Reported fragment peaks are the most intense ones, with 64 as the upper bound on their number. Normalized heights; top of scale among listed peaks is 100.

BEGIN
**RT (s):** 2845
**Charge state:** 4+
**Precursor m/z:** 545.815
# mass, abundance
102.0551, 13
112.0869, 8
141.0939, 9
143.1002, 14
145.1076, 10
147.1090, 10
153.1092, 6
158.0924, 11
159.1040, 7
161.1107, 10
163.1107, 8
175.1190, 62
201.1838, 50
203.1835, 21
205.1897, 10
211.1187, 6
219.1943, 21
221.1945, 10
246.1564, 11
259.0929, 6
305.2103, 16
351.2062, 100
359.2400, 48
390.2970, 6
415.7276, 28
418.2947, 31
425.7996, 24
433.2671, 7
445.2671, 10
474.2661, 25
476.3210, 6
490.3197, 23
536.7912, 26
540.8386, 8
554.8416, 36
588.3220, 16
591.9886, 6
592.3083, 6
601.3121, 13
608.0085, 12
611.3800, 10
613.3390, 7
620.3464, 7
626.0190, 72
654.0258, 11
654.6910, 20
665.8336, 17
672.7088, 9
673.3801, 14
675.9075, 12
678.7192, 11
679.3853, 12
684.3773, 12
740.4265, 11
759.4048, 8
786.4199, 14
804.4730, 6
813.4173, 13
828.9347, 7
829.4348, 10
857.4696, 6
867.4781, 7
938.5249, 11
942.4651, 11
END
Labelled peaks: 175.1190 [y1 +R], 246.1564 [y2 +A], 359.2400 [y3 +I], 474.2661 [y4 +D], 351.2062 [y6²⁺ +AR], 415.7276 [y7²⁺ +E], 536.7912 [y9²⁺ +LE], 601.3121 [y10²⁺ +E], 665.8336 [y11²⁺ +E], 588.3220 [y12³⁺ +K[iTRAQ8plex]], 418.2947 [b1 +[iTRAQ8plex]-L], 425.7996 [b2²⁺ +K[iTRAQ8plex]], 490.3197 [b3²⁺ +E], 554.8416 [b4²⁺ +E], 611.3800 [b5²⁺ +L], 675.9075 [b6²⁺ +E], 740.4265 [b7²⁺ +E], 608.0085 [b10³⁺ +ARD], 158.0924 [y1-NH3], 613.3390 [y5-NH3], 684.3773 [y6-NH3], 813.4173 [y7-NH3], 942.4651 [y8-NH3], 592.3083 [y10-H2O²⁺], 390.2970 [a1], 259.0929 [internal EE], 804.4730 [internal K[iTRAQ8plex]EEL], 102.0551 [imm E], 112.0869 [imm R-NH3], 305.2103 [intact tag]
Peptide: [iTRAQ8plex]-LK[iTRAQ8plex]EELEEARDIAR
Estimated probability: 0.99
Elemental formula: C80[13C]14H162N26[15N]2O30
Calculated mass: 2179.2422 Da
Share of listed intensity explained: 58%
Bond coverage: 11 of 12
Precursor neutral mass: 2179.231 Da
Stretches of unproven order: A8-R9

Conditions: Sample origin: Rattus rattus. Sample conditions: material: INS-1E insulinoma cells; strain: INS-1E. The digest was prepared with trypsin. Mass spectrometer LTQ Orbitrap Velos, fragmentation HCD.